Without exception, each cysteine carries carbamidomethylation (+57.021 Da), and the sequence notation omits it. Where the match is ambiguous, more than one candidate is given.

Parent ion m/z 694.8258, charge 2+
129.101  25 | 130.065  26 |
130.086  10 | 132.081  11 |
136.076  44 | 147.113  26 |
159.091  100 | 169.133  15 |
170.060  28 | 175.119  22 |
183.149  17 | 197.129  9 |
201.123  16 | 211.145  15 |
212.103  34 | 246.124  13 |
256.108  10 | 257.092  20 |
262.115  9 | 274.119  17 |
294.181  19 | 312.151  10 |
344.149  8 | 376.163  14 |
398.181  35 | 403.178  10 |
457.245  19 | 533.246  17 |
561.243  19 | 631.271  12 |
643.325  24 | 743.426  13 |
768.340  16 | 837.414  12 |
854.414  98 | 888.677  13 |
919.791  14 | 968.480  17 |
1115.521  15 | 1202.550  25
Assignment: WSFNPNWYFK
Confidence: high
Modified residues: none | Monoisotopic mass: 1387.6350 Da | Share of listed intensity explained: 64% | Backbone bonds with an ion: 8 of 9 | Order not fixed by the main ion series: P5-N6
Peak assignments:
y1-H2O: 129.101
y1-NH3: 130.086
imm(Y): 136.076
y1: 147.113
imm(W): 159.091
int NP: 212.103
a2: 246.124
b2-H2O: 256.108
b2: 274.119
y2: 294.181
int PNW: 398.181
b3-H2O: 403.178
y3: 457.245
int PNWY: 561.243
y4: 643.325
y6: 854.414
y7: 968.480
y8: 1115.521
y9: 1202.550

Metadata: Sample conditions: organism: Cuerna striata; material: spermatostyles (pooled from several males); extract: SDS-PAGE gel slice, in-gel tryptic digest; fraction: gel slice 3. Peptides were produced with trypsin as the protease. Data acquired on Orbitrap Fusion Lumos.